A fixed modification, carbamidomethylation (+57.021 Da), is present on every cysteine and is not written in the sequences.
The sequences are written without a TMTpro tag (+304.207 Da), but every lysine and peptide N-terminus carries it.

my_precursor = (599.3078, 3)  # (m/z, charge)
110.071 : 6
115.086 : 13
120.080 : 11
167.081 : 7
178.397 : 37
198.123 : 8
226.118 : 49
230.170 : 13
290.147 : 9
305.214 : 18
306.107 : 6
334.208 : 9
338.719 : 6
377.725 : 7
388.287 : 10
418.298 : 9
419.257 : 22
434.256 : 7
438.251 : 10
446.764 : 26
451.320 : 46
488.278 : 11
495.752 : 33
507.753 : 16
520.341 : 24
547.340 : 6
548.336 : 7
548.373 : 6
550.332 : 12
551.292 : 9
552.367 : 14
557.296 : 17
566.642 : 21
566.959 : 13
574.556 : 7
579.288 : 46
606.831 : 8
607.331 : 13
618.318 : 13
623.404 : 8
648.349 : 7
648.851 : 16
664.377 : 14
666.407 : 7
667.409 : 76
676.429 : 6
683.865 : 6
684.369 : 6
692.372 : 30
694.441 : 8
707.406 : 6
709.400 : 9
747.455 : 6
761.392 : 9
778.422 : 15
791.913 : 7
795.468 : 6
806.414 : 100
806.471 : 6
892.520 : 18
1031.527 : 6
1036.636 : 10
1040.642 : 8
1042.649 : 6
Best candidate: NCLNPQFS(ph)K
Conf.: 99%
Modifications: phosphorylation on S8
Theoretical neutral mass: 1794.8985 Da
Explained intensity: 60%
Bond coverage: 7 of 8
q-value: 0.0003
Fragment matches: 120.08 (F immonium), 198.12 (int. PQ-CO), 226.12 (int. PQ), 305.21 (intact tag), 334.21 (y(3)-H3PO4++), 419.26 (b(1)), 446.76 (y(5)-H3PO4++), 451.32 (y(1)), 495.75 (y(5)++), 520.34 (y(2)-H3PO4), 551.29 (a(2)), 566.64 (prec-H3PO4+++), 579.29 (b(2)), 618.32 (y(2)), 664.38 (a(3)), 667.41 (y(3)-H3PO4), 692.37 (b(3)), 778.42 (a(4)), 795.47 (y(4)-H3PO4), 806.41 (b(4)), 892.52 (y(5)-H3PO4), 1031.53 (b(6))

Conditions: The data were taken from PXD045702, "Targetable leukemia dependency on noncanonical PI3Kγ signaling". Sample origin: Homo sapiens. Experimental condition: extract: phosphopeptide enrichment (Fe-NTA). The digesting enzyme was trypsin. Fragmentation: HCD; instrument: Orbitrap Fusion Lumos.